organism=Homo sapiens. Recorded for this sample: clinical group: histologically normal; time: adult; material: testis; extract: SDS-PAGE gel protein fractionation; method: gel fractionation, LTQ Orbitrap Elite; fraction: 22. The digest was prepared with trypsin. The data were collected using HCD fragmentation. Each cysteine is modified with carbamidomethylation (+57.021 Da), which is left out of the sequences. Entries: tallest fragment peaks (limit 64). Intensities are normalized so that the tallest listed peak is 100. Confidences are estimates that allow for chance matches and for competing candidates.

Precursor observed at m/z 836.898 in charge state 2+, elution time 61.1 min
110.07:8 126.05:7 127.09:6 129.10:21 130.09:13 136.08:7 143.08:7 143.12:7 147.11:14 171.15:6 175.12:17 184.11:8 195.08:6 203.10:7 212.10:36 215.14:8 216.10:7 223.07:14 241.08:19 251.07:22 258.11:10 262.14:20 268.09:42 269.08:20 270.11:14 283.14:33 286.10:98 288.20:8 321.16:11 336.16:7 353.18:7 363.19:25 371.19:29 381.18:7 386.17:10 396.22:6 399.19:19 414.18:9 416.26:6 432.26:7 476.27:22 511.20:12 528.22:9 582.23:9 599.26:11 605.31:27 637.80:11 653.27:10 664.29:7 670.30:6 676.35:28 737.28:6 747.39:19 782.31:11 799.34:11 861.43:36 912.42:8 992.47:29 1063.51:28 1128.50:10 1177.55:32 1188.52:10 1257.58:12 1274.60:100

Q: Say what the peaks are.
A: 147.11 y1, 262.14 y2, 363.19 y3, 476.27 y4, 605.31 y5, 676.35 y6, 747.39 y7, 861.43 y8, 992.47 y9, 1063.51 y10, 1177.55 y11, 1274.60 y12, 637.80 y12(2+), 286.10 b2, 399.19 b3, 129.10 y1-18, 130.09 y1-17, 1257.58 y12-17, 268.09 b2-18, 269.08 b2-17, 381.18 b3-18, 664.29 b6-17, 143.08 a1, 258.11 a2, 371.19 a3, 184.11 int. PN-28, 212.10 int. PN, 215.14 int. IT, 283.14 int. PNA, 386.17 int. NAAE, 396.22 int. LPNA, 414.18 int. PNAM, 528.22 int. PNAMN, 599.26 int. PNAMNA

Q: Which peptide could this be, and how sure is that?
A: [Acetyl]-QDLPNAMNAAEITDK
Conf.: 99%

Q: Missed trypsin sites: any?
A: Missed sites: 0.

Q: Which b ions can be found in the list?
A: b2 and b3.